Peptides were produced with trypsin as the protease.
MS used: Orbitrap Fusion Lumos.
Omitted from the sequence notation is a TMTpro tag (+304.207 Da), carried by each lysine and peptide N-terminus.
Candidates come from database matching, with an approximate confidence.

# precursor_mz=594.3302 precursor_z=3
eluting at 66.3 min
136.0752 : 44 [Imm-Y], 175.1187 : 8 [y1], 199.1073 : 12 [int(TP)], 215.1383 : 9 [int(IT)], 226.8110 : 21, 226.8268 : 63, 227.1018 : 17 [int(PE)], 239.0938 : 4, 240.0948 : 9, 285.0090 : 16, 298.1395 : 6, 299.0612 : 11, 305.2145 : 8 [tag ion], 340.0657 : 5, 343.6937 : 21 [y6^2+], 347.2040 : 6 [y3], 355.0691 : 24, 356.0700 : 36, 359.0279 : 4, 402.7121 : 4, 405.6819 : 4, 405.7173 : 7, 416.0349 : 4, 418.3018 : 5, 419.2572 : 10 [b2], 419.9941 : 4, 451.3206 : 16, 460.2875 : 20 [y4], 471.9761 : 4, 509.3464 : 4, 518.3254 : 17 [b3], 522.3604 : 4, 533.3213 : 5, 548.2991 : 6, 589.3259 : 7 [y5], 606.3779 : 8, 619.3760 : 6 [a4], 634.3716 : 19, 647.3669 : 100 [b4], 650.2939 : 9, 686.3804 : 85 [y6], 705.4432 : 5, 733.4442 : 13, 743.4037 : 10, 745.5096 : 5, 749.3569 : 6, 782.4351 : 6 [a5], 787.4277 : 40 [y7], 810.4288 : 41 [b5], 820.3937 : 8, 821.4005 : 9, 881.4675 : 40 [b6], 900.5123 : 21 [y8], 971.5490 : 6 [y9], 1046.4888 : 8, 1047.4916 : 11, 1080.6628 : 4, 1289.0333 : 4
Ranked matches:
1. GGVEYAITPEIATR (confidence 99%)
Modified residues: only the fixed ones; Molecular formula: C73[13C]7H130N18[15N]2O25; Precursor mass error: -0.2 ppm; Intensity explained: 57%; Bond coverage: 11 of 13; Precursor neutral mass: 1779.969 Da; Specificity: one end was not made by the enzyme